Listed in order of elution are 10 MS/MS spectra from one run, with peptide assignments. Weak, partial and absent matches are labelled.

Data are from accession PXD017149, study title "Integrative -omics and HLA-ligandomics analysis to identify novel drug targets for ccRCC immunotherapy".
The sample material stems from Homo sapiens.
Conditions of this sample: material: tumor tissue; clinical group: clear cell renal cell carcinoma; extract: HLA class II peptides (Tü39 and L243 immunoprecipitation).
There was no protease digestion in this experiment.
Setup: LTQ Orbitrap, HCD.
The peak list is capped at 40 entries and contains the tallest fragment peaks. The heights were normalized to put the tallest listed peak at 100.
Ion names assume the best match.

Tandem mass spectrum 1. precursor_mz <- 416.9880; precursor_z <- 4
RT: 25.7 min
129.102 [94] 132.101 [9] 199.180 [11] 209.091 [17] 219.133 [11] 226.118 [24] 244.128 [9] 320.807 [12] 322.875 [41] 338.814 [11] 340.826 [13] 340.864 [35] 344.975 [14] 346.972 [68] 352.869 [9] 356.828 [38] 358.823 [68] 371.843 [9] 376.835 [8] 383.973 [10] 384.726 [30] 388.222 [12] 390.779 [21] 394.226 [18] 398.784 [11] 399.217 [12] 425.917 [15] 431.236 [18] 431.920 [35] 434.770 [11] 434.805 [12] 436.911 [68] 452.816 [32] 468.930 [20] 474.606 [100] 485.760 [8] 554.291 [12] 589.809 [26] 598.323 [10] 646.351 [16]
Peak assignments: no assignments
Ranked matches: not identified
Precursor neutral mass: 1663.923 Da

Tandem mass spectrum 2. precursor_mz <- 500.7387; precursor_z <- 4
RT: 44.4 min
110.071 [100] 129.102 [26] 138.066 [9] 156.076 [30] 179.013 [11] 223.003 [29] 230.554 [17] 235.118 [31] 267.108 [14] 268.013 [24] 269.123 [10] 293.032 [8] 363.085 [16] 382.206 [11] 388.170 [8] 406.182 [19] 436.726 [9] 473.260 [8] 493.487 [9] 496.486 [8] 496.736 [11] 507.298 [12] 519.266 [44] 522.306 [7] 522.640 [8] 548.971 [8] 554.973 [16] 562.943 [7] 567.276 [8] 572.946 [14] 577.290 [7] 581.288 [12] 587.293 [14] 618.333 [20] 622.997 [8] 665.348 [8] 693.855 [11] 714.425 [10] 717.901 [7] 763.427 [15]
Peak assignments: no assignments
Ranked matches: unknown
Precursor neutral mass: 1998.926 Da

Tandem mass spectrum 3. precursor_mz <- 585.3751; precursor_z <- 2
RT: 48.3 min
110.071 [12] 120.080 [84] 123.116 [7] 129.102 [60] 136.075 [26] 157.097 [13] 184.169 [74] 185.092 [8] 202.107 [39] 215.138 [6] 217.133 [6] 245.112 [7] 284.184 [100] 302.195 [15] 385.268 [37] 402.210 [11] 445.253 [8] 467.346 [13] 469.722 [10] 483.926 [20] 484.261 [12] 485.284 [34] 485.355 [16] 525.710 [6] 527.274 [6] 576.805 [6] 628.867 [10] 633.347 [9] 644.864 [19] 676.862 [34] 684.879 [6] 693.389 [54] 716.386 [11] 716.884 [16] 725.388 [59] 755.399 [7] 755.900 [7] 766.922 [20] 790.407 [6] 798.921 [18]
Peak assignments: no assignments
Ranked matches: no peptide assigned
Precursor neutral mass: 1168.736 Da

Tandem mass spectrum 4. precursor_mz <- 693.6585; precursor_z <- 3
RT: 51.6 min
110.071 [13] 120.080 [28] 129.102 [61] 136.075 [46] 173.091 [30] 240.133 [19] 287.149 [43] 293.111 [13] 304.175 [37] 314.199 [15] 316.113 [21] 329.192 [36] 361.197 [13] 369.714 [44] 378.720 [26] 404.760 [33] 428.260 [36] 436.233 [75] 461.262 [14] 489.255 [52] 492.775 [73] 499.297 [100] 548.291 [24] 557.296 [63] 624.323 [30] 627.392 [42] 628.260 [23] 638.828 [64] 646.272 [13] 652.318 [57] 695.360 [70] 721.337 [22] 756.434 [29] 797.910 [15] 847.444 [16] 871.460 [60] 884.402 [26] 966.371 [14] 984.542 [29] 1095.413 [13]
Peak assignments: no assignments
Ranked matches: none found
Precursor neutral mass: 2077.954 Da

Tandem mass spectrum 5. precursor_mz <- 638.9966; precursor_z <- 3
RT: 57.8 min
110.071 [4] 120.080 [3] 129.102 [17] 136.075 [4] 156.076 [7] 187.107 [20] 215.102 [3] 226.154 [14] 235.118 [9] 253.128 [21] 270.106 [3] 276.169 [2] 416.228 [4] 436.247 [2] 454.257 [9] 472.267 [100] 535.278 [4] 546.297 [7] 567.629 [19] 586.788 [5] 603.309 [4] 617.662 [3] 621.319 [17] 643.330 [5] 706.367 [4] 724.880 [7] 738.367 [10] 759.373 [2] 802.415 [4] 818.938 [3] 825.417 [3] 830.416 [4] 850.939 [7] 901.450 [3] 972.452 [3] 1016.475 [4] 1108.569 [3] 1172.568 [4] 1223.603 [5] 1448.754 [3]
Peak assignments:
- 156.076: y1 +H
- 1172.568: y11
- 586.788: y11²⁺
- 643.330: y12²⁺ +L
- 830.416: b8
- 901.450: b9 +A
- 802.415: a8
- 110.071: immonium H
Ranked matches:
* SLDKEGLSALSWACLKGH	0.90
Protein's organism: Homo sapiens | Precursor neutral mass: 1913.968 Da

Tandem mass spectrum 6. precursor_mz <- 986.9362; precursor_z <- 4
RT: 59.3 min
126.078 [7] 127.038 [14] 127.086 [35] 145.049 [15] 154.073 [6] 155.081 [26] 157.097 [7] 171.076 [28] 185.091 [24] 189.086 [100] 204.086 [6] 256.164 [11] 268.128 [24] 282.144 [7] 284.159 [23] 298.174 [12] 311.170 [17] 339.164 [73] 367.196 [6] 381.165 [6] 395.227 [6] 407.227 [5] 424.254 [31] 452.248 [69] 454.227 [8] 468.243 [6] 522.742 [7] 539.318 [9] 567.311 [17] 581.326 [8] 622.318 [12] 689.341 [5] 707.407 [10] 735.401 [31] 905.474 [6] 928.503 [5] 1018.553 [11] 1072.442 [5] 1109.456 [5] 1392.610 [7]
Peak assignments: no assignments
Ranked matches: no peptide assigned
Precursor neutral mass: 3943.716 Da

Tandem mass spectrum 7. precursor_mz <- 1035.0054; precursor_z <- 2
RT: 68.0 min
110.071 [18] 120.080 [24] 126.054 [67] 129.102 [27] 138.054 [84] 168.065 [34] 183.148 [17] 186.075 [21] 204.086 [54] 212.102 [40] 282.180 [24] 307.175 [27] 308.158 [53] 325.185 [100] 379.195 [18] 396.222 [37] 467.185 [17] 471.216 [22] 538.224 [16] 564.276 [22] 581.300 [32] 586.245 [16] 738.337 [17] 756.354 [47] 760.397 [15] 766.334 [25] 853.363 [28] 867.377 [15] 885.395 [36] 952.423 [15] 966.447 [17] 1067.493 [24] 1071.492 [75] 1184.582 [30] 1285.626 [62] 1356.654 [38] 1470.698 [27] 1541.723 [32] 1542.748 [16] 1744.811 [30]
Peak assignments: no assignments
Ranked matches: not identified
Precursor neutral mass: 2067.996 Da

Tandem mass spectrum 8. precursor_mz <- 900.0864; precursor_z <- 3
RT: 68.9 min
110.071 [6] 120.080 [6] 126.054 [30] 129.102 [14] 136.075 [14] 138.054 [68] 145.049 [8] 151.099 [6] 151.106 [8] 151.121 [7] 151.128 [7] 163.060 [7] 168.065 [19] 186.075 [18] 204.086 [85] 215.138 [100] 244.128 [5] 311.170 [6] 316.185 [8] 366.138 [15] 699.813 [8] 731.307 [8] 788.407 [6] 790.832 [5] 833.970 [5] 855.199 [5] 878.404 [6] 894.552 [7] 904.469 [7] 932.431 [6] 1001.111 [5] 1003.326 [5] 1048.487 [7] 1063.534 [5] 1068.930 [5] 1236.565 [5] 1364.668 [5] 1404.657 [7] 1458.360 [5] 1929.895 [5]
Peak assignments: no assignments
Ranked matches: unidentified
Precursor neutral mass: 2697.237 Da

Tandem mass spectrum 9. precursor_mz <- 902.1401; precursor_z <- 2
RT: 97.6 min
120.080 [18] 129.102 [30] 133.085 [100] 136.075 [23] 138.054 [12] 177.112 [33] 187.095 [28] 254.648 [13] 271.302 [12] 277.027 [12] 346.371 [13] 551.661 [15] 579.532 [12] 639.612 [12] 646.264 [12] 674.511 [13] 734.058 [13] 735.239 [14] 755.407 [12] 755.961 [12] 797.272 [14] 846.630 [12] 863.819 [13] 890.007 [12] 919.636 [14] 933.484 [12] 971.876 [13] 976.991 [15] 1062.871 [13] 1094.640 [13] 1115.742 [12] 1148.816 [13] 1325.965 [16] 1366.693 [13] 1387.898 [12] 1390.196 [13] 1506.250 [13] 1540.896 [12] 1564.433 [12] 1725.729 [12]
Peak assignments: no assignments
Ranked matches: none found
Precursor neutral mass: 1802.266 Da

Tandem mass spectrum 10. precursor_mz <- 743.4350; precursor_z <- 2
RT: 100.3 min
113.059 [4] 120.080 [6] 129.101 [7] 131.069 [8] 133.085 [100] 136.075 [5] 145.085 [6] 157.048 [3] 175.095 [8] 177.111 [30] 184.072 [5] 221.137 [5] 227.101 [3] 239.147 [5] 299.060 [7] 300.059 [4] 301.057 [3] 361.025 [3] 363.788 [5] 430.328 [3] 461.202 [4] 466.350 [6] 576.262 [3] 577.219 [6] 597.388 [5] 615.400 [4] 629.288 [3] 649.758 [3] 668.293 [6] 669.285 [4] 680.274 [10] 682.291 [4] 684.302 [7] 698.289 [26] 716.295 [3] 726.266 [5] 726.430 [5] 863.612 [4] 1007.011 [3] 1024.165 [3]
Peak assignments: no assignments
Ranked matches: unknown
Precursor neutral mass: 1484.855 Da